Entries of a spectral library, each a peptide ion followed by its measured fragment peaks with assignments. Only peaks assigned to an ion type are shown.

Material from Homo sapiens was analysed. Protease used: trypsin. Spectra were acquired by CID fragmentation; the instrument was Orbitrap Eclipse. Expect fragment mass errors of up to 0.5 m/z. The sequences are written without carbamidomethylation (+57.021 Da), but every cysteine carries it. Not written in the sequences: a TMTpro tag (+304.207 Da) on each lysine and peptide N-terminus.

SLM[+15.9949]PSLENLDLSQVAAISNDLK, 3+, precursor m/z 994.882
451.3 ... 26 = y1
564.5 ... 11 = y2
652.4 ... 24 = b3
679.5 ... 10 = y3
767.6 ... 15 = b11^2
793.4 ... 23 = y4
794.6 ... 10 = y4 13C
880.5 ... 80 = y5
881.6 ... 17 = y5 13C
924.7 ... 100 = b14^2
960.3 ... 81 = b15^2
1064.6 ... 19 = y7
1095.6 ... 13 = b18^2
1135.7 ... 15 = y8
1166.6 ... 10 = y19^2
1210.4 ... 13 = b20^2
1267.0 ... 37 = b21^2
1305.7 ... 10 = b9
1533.9 ... 12 = b11
P(correct): 98%